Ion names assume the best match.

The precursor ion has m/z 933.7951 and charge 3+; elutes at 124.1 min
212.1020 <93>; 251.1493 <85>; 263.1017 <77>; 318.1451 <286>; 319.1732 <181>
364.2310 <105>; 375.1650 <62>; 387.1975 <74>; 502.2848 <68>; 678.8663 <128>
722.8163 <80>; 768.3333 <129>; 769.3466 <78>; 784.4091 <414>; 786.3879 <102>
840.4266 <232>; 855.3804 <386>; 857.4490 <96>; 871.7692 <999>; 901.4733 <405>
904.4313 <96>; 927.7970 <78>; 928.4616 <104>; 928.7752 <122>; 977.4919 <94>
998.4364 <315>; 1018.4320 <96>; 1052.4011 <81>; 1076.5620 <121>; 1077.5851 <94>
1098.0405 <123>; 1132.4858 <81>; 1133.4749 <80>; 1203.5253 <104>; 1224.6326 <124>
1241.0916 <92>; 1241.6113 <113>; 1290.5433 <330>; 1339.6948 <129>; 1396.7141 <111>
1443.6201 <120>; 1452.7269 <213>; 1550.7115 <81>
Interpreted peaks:
y3 319.17
y8 857.45
y13^2 678.87
y17^2 901.47
y20^2 1098.04
y23^3 871.77
b6 768.33
b8 998.44
b12 1443.62
b22^2 1241.09
y8-17 840.43
y13-17 1339.69
y22-18^2 1224.63
parent-18^3 927.80
int PNY 375.17
int PAAF 387.20
Best hit: ADFDRYMVPNYAPAAFIPVRGEGSR, 90%
Mods: none; Precursor mass error: +1.3 ppm; Backbone bonds with an ion: 7 of 24; Protein's organism: Pseudomonas aeruginosa; Measured neutral mass: 2798.363 Da

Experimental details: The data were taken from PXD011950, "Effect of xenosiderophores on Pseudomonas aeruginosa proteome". Sample from Pseudomonas aeruginosa PAO1. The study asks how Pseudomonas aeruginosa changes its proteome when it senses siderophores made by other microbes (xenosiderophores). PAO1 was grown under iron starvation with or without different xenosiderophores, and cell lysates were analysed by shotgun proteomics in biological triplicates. Experimental condition: strain: PAO1; material: cell lysate; medium: iron-starvation medium. The peptides come from proteins digested with trypsin. The mass spectrometer used for acquisition was Q Exactive.